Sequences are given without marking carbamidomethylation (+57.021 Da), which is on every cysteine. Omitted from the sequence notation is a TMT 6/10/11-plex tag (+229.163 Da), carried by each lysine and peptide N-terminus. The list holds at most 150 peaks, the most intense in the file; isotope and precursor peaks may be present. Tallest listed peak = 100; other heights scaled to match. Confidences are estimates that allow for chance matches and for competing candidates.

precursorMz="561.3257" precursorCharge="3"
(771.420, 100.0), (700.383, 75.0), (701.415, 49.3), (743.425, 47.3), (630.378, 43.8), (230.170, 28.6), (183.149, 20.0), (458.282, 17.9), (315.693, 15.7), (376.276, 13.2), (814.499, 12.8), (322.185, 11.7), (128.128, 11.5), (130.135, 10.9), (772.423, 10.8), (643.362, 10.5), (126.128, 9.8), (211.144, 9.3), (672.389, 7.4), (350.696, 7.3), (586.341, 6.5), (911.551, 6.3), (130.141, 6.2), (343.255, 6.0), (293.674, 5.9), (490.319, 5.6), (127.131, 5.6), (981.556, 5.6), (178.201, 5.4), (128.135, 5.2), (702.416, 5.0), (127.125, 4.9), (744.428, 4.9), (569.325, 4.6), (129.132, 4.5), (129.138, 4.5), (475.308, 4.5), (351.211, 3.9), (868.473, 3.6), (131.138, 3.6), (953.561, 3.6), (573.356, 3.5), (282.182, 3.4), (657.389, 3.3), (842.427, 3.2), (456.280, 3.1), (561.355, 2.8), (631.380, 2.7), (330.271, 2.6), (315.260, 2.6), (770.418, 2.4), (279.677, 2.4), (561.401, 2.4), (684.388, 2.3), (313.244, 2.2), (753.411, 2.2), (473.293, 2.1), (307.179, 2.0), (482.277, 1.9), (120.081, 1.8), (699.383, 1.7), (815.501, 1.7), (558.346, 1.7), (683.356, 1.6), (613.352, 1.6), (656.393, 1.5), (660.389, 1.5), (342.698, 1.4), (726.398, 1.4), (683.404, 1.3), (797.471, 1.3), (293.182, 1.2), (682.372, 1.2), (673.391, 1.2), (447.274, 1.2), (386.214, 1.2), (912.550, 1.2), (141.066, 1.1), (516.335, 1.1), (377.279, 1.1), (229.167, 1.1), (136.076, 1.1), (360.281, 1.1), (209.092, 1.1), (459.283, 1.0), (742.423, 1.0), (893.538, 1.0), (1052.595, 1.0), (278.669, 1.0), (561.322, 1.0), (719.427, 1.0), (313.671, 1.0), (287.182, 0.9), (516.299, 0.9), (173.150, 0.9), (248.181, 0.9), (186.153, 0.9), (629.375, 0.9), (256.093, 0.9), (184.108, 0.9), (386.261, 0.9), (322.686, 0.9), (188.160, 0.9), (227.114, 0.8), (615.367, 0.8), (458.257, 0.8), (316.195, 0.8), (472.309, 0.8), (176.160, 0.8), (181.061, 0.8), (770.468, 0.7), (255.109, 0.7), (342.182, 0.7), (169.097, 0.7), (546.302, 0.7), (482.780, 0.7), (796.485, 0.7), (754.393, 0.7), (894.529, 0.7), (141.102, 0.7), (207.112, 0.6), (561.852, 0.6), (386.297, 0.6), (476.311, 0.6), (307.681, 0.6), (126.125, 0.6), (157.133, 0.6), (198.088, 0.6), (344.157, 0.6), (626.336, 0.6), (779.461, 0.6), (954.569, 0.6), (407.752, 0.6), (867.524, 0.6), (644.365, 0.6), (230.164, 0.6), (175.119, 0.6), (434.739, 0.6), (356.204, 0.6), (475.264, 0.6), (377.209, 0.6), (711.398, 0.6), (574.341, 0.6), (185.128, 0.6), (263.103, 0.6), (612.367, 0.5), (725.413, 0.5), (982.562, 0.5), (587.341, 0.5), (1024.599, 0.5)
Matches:
- LDQGGAPLAGT[-18.0106]NK | fairly confident
Modified residues: dehydration on T11 | Monoisotopic mass: 1680.9565 Da | Mass error: -0.7 ppm | Intensity explained: 86% | Backbone bonds with an ion: 12 of 12 | Protein match: Fructose-bisphosphate aldolase B (Aldob, Q91Y97) | Protein positions: 109-121 | Species: Mus musculus | Observed mass: 1680.955 Da
Peak assignments: 126.125 reporter ion; 126.128 reporter ion; 127.125 reporter ion; 127.131 reporter ion; 128.128 reporter ion; 128.135 reporter ion; 129.132 reporter ion; 129.138 reporter ion; 130.135 reporter ion; 130.141 reporter ion; 131.138 reporter ion; 141.066 internal GT[-18.0106]; 141.102 internal AP-CO; 157.133 internal LA-CO; 169.097 internal AP; 183.149 internal PL-CO; 185.128 internal LA; 198.088 internal T[-18.0106]N; 211.144 internal PL; 230.170 whole tag; 255.109 internal GT[-18.0106]N; 278.669 y3-NH3++; 282.182 internal APL; 287.182 y3++; 307.179 y4-NH3++; 307.681 y4-NH3++ isotope; 315.260 a1; 315.693 y4++; 316.195 y4++ isotope; 342.698 y5-NH3++; 343.255 b1; 351.211 y5++; 376.276 y1; 377.279 y1 isotope; 407.752 y6++; 447.274 y7-H2O++; 456.280 y7++; 458.282 b2; 459.283 b2 isotope; 472.309 y2-H2O; 473.293 y2-NH3; 490.319 y2; 558.346 a3; 573.356 y3; 586.341 b3; 587.341 b3 isotope; 612.367 y4-H2O; 613.352 y4-NH3; 615.367 a4; 626.336 b4-NH3; 630.378 y4; 631.380 y4 isotope; 643.362 b4; 644.365 b4 isotope; 672.389 a5; 673.391 a5 isotope; 682.372 b5-H2O; 683.356 b5-NH3; 683.404 y5-H2O; 684.388 y5-NH3; 700.383 b5; 701.415 y5; 702.416 y5 isotope; 743.425 a6; 744.428 a6 isotope; 753.411 b6-H2O; 754.393 b6-NH3; 771.420 b6; 772.423 b6 isotope; 796.485 y6-H2O; 797.471 y6-NH3; 814.499 y6; 815.501 y6 isotope; 868.473 b7; 893.538 y7-H2O; 894.529 y7-NH3; 911.551 y7; 912.550 y7 isotope; 953.561 a8; 954.569 a8 isotope; 981.556 b8; 982.562 b8 isotope; 1024.599 a9; 1052.595 b9

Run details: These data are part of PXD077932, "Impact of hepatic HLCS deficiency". The sample derives from Mus musculus. Sample details: run type: fraction series; material: liver; genotype: Hlcs floxed; time: 24 h fasted; tmt mix: eGFP-injected control and iCre-injected Hlcs liver knockout; fraction: 5. The sample was digested using trypsin. The peptide ions were fragmented by HCD; the mass spectrometer was Orbitrap Fusion Lumos.